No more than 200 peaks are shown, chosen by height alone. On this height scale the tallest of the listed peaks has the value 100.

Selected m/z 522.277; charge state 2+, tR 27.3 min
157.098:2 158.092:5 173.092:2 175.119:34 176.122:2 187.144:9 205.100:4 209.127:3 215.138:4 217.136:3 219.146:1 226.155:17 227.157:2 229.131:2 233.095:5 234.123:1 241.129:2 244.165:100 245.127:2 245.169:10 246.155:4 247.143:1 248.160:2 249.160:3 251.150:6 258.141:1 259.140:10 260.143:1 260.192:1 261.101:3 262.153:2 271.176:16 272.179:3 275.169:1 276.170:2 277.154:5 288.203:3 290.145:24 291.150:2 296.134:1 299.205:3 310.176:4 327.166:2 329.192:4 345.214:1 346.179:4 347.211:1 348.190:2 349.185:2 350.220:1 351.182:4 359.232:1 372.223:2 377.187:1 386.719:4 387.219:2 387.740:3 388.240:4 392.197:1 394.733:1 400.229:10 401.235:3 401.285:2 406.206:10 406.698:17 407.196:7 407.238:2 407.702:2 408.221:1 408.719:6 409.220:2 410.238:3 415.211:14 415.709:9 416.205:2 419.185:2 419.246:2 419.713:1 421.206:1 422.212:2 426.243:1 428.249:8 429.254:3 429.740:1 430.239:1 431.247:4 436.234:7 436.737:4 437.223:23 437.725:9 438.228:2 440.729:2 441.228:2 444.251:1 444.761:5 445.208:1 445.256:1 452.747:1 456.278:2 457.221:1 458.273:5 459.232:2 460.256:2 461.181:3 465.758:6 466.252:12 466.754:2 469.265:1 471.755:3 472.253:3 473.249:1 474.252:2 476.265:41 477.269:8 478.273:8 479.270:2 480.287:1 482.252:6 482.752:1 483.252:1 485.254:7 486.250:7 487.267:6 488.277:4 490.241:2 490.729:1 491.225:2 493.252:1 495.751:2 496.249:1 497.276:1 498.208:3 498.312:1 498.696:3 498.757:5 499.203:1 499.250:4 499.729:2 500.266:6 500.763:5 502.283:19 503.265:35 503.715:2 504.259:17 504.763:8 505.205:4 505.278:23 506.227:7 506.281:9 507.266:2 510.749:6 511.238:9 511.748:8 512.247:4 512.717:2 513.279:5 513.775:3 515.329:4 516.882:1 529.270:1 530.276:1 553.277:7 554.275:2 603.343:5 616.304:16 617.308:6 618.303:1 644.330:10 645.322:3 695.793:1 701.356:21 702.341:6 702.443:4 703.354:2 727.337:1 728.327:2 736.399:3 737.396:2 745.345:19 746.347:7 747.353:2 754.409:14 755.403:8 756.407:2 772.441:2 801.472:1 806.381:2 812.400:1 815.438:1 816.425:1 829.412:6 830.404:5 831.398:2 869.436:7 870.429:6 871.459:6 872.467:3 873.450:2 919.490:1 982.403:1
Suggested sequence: TLQGPKEDR - near certain, 98%
Monoisotopic mass: 1042.5407 Da; Bond coverage: 8 of 8; Order not shown by the fragments: none
Assignments: {"175.119": "y1", "290.145": "y2", "701.356": "y6", "406.698": "y7-NH3^2+", "415.211": "y7^2+", "754.409": "b7", "406.206": "y7-H2O^2+", "644.330": "y5", "187.144": "a2", "415.709": "y7^2+ isotope", "407.196": "y7-NH3^2+ isotope", "869.436": "b8", "829.412": "y7", "158.092": "y1-NH3", "351.182": "y6^2+", "215.138": "b2", "472.253": "y8^2+ isotope", "471.755": "y8^2+", "736.399": "b7-H2O", "291.150": "y2 isotope", "737.396": "b7-H2O isotope", "419.185": "y3", "176.122": "y1 isotope", "529.270": "y4-H2O", "497.276": "b5", "530.276": "y4-H2O isotope"}

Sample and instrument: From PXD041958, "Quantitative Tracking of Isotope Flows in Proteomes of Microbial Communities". Chemoautotrophic acid mine drainage biofilms grown in laboratory bioreactors with (15NH4)2SO4 as nitrogen source; whole-cell protein extract digested and analysed by LC-MS/MS on an LTQ Orbitrap Velos with Orbitrap MS2. Sample details: organism: acid mine drainage microbial community; material: biofilm; time: time point 0; setting: laboratory bioreactor, 40 °C, aerobic. Digestion: trypsin. Acquisition details: instrument LTQ Orbitrap Velos, fragmentation CID.